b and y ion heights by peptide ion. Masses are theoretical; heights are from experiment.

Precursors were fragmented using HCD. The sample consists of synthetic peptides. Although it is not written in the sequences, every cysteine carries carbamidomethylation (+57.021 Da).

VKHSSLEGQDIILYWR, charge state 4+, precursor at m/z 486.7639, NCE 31
175.119	10	y1
228.171	4	b2
262.634	2	y3++
319.176	2	y4++
361.198	15	y2
391.214	2	b7++
419.725	4	b8++
483.754	9	b9++
524.262	56	y3
541.267	100	b10++
597.809	23	b11++
637.346	87	y4
652.378	4	b6
654.351	7	b12++
750.430	31	y5
781.420	7	b7
966.500	1	b9
1081.527	13	b10
1194.611	2	b11

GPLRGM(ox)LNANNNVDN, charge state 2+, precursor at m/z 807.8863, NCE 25
133.061	7	y1
155.081	3	b2
248.088	24	y2
268.166	2	b3
347.156	11	y3
424.267	10	b4
461.199	8	y4
463.747	1	b9++
481.288	2	b5
520.769	2	b10++
575.242	7	y5
577.790	11	b11++
628.324	10	b6
634.812	59	b12++
684.346	100	b13++
689.285	7	y6
741.408	18	b7
741.860	63	b14++
760.322	6	y7
779.376	1	y14++
855.451	17	b8
874.365	4	y8
926.488	17	b9
987.449	2	y9
1040.531	14	b10
1154.573	10	b11
1191.506	1	y11
1268.616	8	b12
1347.607	1	y12
1367.685	5	b13

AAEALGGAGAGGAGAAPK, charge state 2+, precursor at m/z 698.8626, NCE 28
143.081	8	b2
147.113	2	y1
244.166	21	y2
272.124	21	b3
315.203	7	y3
343.161	39	b4
386.240	1	y4
443.261	5	y5
456.245	24	b5
471.244	2	y13++
513.267	9	b6
514.298	2	y6
527.786	6	y14++
563.304	6	y15++
570.288	7	b7
571.320	5	y7
627.826	5	y16++
628.341	22	y8
641.325	14	b8
663.344	1	y17++
699.378	23	y9
756.400	42	y10
769.384	5	b10
826.405	2	b11
827.437	14	y11
883.427	1	b12
884.458	29	y12
941.480	100	y13
954.464	2	b13
1054.564	20	y14
1082.522	2	b15
1125.601	6	y15
1153.560	6	b16

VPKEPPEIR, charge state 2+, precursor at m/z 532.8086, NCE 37
175.119	6	y1
197.128	5	b2
257.653	1	y4++
288.203	17	y2
306.179	8	y5++
325.223	3	b3
417.246	1	y3
434.748	6	y7++
454.266	7	b4
483.274	16	y8++
514.298	6	y4
551.319	3	b5
611.351	100	y5
740.394	29	y6
777.414	1	b7
868.489	18	y7
965.541	6	y8